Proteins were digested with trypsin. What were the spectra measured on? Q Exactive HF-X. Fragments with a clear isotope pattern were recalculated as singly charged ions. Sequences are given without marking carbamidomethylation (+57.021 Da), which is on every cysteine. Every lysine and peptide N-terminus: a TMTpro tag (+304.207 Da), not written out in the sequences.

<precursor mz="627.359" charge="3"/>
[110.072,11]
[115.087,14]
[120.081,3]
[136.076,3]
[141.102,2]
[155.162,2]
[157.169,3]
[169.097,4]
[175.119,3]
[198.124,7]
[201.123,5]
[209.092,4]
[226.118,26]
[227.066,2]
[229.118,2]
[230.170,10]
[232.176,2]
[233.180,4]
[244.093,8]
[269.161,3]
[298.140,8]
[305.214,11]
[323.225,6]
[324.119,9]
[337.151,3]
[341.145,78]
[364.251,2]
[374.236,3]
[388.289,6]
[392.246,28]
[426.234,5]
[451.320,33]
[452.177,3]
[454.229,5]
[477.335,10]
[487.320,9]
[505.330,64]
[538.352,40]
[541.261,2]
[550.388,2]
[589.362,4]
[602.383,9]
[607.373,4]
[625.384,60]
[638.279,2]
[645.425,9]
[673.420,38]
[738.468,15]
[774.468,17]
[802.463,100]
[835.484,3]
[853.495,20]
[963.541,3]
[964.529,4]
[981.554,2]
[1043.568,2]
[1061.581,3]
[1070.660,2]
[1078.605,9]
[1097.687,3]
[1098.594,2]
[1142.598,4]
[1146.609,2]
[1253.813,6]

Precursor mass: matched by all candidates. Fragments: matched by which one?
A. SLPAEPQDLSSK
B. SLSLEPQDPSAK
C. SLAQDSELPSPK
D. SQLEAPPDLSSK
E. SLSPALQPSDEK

SLPAEPQDLSSK, choice A.

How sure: secure
Assignments: y1 +K (451.320), y2 +S (538.352), y3 +S (625.384), y4 +L (738.468), y5 +D (853.495), y6 +Q (981.554), y7 +P (1078.605), b1 +S (392.246), b2 +L (505.330), b3 +P (602.383), b4 +A (673.420), b5 +E (802.463), b8 +PQD (1142.598), y3-H2O (607.373), y5-H2O (835.484), y6-H2O (963.541), y6-NH3 (964.529), y7-NH3 (1061.581), b2-H2O (487.320), a1 (364.251), a2 (477.335), a4 (645.425), a5 (774.468), internal-PA-CO (141.102), internal-PA (169.097), internal-PQ-CO (198.124), internal-LS (201.123), internal-PQ (226.118), internal-DL (229.118), internal-QD (244.093), internal-PAE (298.140), internal-PQD (341.145), internal-PQDL (454.229), internal-PQDLS (541.261), internal-PAEPQD (638.279), intact tag (305.214)